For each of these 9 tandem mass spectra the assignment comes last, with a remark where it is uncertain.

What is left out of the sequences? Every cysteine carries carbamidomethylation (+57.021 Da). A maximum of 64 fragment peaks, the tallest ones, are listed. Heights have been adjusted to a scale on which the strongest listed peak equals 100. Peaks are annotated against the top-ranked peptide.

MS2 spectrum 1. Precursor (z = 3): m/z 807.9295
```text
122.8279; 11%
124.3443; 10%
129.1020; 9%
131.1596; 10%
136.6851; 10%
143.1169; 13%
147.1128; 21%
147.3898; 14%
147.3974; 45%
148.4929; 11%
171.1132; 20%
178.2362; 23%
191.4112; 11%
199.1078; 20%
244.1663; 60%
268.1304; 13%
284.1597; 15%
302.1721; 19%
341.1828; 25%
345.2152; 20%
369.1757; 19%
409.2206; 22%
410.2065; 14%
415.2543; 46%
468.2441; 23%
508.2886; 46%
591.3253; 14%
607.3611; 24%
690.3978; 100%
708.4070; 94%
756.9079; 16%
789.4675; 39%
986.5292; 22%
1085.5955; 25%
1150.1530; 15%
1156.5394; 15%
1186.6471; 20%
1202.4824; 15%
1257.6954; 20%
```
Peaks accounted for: -
What it could be: not identified
Observed mass: 2420.767 Da

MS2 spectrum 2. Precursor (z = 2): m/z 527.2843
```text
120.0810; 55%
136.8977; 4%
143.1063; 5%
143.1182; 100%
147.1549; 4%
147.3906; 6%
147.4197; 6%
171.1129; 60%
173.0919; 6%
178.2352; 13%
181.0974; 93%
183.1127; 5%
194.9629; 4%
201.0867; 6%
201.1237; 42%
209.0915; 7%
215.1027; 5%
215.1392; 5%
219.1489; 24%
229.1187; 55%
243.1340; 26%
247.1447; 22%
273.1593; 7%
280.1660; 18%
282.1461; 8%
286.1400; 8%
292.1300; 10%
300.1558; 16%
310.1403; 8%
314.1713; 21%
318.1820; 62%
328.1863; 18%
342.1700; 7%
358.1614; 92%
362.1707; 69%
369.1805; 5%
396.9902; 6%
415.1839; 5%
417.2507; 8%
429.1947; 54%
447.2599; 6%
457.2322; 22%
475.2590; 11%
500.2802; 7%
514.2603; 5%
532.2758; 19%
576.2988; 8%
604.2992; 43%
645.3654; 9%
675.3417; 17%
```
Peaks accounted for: -
What it could be: unassigned
Observed mass: 1052.554 Da

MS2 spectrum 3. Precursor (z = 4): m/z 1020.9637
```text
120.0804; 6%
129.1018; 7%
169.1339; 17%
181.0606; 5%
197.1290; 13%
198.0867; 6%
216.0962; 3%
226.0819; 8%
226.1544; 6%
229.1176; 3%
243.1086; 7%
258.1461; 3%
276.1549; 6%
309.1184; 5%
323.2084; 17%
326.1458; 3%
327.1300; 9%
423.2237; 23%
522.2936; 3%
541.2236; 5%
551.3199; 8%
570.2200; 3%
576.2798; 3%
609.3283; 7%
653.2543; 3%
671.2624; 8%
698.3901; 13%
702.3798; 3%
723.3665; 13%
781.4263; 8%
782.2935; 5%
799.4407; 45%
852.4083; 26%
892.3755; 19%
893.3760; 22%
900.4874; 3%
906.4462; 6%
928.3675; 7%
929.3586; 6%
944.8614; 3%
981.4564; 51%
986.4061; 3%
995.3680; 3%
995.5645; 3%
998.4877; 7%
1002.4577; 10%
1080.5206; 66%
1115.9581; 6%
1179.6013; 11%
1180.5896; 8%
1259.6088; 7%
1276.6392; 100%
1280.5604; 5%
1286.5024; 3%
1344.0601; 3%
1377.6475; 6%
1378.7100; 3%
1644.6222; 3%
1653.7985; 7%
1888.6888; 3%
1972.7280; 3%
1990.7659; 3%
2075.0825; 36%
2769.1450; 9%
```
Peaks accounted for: 276.15 (y2 +EK), 423.22 (y3 +F), 522.29 (y4 +V), 609.33 (y5 +S), 723.37 (y6 +N), 852.41 (y7 +E), 981.46 (y8 +E), 1080.52 (y9 +V), 1179.60 (y10 +V), 1276.64 (y11 +P), 1653.80 (y14 +EFT), 2075.08 (y18), 243.11 (b2 +QN), 129.10 (y1-H2O), 258.15 (y2-H2O), 1259.61 (y11-NH3), 226.08 (b2-NH3), 326.15 (b3-H2O), 327.13 (b3-NH3), 570.22 (b5-NH3), 671.26 (b6-NH3), 928.37 (b8-H2O), 929.36 (b8-NH3), 1286.50 (b11-NH3), 1644.62 (b14-NH3), 1888.69 (b16-NH3), 944.86 (b16-NH3++), 995.37 (b17-NH3++), 1344.06 (b23-NH3++), 169.13 (internal PV-CO), 197.13 (internal PV), 198.09 (internal NT-H2O), 216.10 (internal NT), 226.15 (internal PK), 229.12 (internal VE), 323.21 (internal PPK), 551.32 (internal PPKVE), 698.39 (internal PPKVEF), 702.38 (internal PKVEFT), 120.08 (F immonium)
What it could be:
1. QNTENTEEKNDNEDEDTPPKVEFTPVVEENSVFEK - 90%
Observed mass: 4079.826 Da | Residues the ladder does not order: Q1-N2, T3-T17, P18-V21, E22-T24, E34-K35

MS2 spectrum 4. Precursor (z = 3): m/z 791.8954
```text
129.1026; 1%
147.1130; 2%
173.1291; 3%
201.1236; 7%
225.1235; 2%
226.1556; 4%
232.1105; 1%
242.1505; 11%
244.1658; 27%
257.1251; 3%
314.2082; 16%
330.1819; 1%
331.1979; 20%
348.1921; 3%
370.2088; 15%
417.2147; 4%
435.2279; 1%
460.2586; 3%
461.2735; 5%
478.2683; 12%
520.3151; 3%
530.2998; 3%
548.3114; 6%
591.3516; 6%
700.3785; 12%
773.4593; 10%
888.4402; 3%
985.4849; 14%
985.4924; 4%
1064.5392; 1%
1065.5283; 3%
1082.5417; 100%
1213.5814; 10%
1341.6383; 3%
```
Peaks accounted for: -
What it could be: unknown
Observed mass: 2372.664 Da

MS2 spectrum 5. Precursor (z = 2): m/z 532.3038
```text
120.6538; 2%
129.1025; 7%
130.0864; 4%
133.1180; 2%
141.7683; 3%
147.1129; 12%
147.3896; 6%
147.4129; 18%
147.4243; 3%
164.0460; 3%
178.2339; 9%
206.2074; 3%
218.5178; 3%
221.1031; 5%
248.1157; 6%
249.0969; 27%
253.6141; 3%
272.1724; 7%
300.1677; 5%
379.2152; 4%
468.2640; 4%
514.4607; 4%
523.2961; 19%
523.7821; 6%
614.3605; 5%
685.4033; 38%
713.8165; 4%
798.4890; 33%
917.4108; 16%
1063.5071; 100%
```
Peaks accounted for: 272.17 (y2 +PR), 614.36 (y5 +TLQ), 685.40 (y6 +A), 798.49 (y7 +I), 379.22 (b3 +QHI), 248.12 (b2-H2O), 249.10 (b2-NH3), 523.30 (precursor-H2O++), 523.78 (precursor-NH3++)
What it could be:
1. QHIATLQPR - 85%
Observed mass: 1062.593 Da | Residues the ladder does not order: Q1-H2, T5-Q7, P8-R9

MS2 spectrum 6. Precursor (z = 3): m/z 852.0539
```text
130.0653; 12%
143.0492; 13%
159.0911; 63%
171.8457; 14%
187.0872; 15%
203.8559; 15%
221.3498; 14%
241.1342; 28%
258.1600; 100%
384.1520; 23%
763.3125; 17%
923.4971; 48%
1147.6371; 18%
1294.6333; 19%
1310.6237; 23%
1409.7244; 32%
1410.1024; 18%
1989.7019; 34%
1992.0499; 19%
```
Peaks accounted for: -
What it could be: unidentified
Observed mass: 2553.140 Da

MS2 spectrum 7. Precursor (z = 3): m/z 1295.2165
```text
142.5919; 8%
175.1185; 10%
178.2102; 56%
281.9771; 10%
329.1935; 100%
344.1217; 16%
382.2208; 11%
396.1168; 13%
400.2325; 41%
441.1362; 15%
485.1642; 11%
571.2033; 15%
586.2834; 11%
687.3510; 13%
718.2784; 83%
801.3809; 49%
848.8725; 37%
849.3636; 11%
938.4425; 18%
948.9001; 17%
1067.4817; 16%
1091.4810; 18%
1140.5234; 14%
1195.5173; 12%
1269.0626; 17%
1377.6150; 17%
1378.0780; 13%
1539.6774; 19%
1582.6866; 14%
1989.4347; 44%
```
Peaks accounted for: 175.12 (y1 +R), 329.19 (y3 +PG), 400.23 (y4 +A), 687.35 (y7 +SAE), 801.38 (y8 +N), 938.44 (y9 +H), 1067.48 (y10 +E), 1582.69 (y16), 848.87 (y17++ +N), 948.90 (y19++ +AE), 1091.48 (y22++ +NGN), 1269.06 (y25++ +NQL), 571.20 (b5), 718.28 (b6 +F), 382.22 (y4-H2O), 1539.68 (y30-NH3++), 344.12 (internal NND)
What it could be:
1. [Acetyl]-ANNDNFAQDVTDNQLNGNAENGGGDTQEHNSAEAPGR - 90%
Observed mass: 3882.628 Da | Residues the ladder does not order: A1-N5, A7-D12, N13-L15, N16-N18, A19-E20, G22-Q27, S31-E33, P35-G36

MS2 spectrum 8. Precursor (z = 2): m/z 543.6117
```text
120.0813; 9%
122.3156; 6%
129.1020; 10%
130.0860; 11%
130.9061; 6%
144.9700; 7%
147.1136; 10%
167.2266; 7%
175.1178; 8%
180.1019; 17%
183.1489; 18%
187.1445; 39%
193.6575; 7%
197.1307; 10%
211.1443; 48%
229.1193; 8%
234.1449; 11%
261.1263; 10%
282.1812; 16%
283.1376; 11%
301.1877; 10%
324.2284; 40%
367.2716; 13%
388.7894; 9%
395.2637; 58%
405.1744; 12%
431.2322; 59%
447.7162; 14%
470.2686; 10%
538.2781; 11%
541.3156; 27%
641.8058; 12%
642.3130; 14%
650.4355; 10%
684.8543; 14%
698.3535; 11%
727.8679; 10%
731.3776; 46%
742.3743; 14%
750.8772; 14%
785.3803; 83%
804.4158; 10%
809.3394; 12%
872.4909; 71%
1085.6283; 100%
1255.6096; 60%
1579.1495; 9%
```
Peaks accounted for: -
What it could be: unassigned
Observed mass: 1085.209 Da

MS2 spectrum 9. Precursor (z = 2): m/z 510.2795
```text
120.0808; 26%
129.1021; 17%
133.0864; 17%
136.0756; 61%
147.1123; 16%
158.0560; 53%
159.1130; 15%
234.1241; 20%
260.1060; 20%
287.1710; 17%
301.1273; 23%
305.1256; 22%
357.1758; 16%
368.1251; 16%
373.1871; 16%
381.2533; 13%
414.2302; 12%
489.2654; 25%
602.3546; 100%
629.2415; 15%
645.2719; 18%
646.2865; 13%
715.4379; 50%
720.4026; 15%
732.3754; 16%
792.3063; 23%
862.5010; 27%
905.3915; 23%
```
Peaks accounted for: -
What it could be: none found
Observed mass: 1018.544 Da

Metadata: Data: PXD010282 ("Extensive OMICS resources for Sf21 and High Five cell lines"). Species listed for the study: Spodoptera frugiperda and Trichoplusia ni. Digestion: trypsin. Peaks come from MaxQuant's processed lists, in which most multiply charged fragments are given as 1+.